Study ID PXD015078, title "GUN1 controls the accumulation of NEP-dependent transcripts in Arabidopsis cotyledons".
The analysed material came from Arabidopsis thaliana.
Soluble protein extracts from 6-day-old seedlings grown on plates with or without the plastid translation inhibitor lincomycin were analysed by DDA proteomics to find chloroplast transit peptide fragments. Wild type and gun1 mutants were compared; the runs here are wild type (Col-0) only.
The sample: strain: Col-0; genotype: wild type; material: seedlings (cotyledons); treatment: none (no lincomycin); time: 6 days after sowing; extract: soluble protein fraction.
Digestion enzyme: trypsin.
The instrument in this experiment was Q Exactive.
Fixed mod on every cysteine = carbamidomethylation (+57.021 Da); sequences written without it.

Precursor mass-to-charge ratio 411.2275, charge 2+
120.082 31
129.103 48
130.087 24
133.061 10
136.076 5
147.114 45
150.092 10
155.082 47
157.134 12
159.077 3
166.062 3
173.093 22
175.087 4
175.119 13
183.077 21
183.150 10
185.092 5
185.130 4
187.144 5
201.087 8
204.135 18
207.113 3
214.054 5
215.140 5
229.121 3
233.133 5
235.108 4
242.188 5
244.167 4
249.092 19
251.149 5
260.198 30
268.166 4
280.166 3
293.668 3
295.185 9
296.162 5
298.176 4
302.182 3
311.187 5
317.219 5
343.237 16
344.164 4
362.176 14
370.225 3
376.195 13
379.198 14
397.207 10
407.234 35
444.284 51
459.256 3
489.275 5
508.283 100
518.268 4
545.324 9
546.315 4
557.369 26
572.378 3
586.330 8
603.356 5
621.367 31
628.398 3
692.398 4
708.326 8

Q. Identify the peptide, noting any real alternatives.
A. EALTM(ox)LK
Conf.: high, 99%

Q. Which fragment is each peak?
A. 129.103 is y1-H2O; 130.087 is y1-NH3; 147.114 is y1; 157.134 is int AL-CO; 173.093 is a2; 183.077 is b2-H2O; 185.130 is int AL; 187.144 is int LT-CO; 201.087 is b2; 215.140 is int LT; 242.188 is y2-H2O; 249.092 is int TM(ox); 260.198 is y2; 296.162 is b3-H2O; 302.182 is y5-H2O²⁺; 311.187 is y5²⁺; 343.237 is y3-CH4SO; 344.164 is int LTM(ox)-H2O; 362.176 is int LTM(ox); 397.207 is b4-H2O; 407.234 is y3; 444.284 is y4-CH4SO; 508.283 is y4; 557.369 is y5-CH4SO; 603.356 is y5-H2O; 621.367 is y5; 692.398 is y6

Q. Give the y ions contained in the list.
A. y1, y2, y3, y4, y5 and y6.

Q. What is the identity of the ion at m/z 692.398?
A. The peak at m/z 692.398 is y6: the last 6 residues (ALTMLK), charge 1+.

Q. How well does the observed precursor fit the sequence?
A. Theory gives m/z 411.2255; the error is then +4.9 ppm.

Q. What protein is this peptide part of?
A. Patellin-1 (PATL1, Q56WK6), residues 272 to 278; the same sequence is also encoded elsewhere (other genes: 3).